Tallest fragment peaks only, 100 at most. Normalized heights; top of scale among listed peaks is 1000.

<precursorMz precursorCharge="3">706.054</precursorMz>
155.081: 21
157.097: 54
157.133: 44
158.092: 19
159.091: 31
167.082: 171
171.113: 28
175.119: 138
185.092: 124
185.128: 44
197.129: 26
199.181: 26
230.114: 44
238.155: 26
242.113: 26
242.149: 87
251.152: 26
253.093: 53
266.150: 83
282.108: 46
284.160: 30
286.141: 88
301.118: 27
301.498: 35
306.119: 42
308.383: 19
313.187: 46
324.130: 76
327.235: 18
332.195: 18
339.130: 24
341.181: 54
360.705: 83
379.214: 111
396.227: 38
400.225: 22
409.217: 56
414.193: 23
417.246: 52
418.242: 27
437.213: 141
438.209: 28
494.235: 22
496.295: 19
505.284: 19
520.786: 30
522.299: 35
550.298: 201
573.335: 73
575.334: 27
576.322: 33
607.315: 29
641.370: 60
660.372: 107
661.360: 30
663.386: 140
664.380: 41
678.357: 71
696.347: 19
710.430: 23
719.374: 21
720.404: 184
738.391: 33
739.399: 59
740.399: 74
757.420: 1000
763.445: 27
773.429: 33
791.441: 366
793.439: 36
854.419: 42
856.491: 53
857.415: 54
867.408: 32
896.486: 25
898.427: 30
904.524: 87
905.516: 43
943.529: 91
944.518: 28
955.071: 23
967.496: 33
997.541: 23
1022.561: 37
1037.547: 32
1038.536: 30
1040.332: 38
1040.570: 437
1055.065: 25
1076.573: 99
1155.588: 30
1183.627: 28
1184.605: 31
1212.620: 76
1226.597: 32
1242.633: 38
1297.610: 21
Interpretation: HDAILLGAIGDPSVPSGVLER (0.99)
Mods: none; Explained intensity: 74%; Protein: 3-isopropylmalate dehydrogenase (leuB, A0ABY6IC86); Residues: 67-87; Residues whose order the peaks leave open: H1-D2, G10-D11, G17-V18, L19-E20
Marked peaks:
* 175.119 = y1
* 417.246 = y3
* 573.335 = y5
* 660.372 = y6
* 757.420 = y7
* 379.214 = y7(2+)
* 856.491 = y8
* 943.529 = y9
* 1040.570 = y10
* 520.786 = y10(2+)
* 1212.620 = y12
* 253.093 = b2
* 324.130 = b3
* 437.213 = b4
* 550.298 = b5
* 663.386 = b6
* 332.195 = b6(2+)
* 720.404 = b7
* 360.705 = b7(2+)
* 791.441 = b8
* 396.227 = b8(2+)
* 904.524 = b9
* 1076.573 = b11
* 158.092 = y1-NH3
* 740.399 = y7-NH3
* 1022.561 = y10-H2O
* 306.119 = b3-H2O
* 773.429 = b8-H2O
* 409.217 = a4
* 763.445 = a8
* 157.097 = int. GV
* 157.133 = int. AI-CO
* 167.082 = int. PS-H2O
* 171.113 = int. LG
* 185.092 = int. PS
* 185.128 = int. AI
* 197.129 = int. VP
* 242.113 = int. PSG
* 242.149 = int. LGA
* 266.150 = int. PSV-H2O
* 284.160 = int. PSV
* 286.141 = int. IGD
* 341.181 = int. VPSG

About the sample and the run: The sample comes from Streptomyces peucetius subsp. caesius. Digest: trypsin. Fragmentation: HCD; instrument: Q Exactive HF.